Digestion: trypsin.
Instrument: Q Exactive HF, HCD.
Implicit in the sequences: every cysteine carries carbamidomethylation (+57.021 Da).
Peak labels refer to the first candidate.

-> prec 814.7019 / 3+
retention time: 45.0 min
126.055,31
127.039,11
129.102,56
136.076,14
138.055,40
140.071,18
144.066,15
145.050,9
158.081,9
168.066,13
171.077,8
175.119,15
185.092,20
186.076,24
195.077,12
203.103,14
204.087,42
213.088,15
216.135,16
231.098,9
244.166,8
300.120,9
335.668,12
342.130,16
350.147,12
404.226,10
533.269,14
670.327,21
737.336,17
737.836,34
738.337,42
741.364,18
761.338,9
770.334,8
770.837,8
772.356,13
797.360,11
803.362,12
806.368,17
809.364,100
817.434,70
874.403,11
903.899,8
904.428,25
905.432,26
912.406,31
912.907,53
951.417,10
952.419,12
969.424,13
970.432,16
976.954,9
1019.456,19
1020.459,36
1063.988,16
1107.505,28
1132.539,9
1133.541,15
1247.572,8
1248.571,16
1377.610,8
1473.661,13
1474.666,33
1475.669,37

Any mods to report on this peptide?
No modifications to list.

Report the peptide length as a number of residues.
Its length is 21 residues.

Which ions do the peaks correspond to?
136.08,imm(Y)
175.12,y1
203.10,a2
213.09,b2-H2O
231.10,b2
300.12,b3-H2O
335.67,y5++
342.13,int PED
350.15,int PDH
404.23,y3
533.27,y4
670.33,y5
737.34,y12++
741.36,y6
904.43,y7
905.43,y7 isotope
951.42,b9-H2O
952.42,b9-H2O isotope
969.42,b9
1019.46,y8
1132.54,y9
1247.57,y10
1473.66,y12

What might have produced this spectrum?
* ETSSSKPDHPEDIDYAHEQTR - near certain

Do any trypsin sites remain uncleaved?
None present.

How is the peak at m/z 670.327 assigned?
m/z 670.327 is labelled y5, which refers to the last 5 residues (HEQTR), charge 1+.

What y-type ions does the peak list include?
y1, y3, y4, y5, y6, y7, y8, y9, y10 and y12.

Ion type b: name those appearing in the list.
b2 and b9.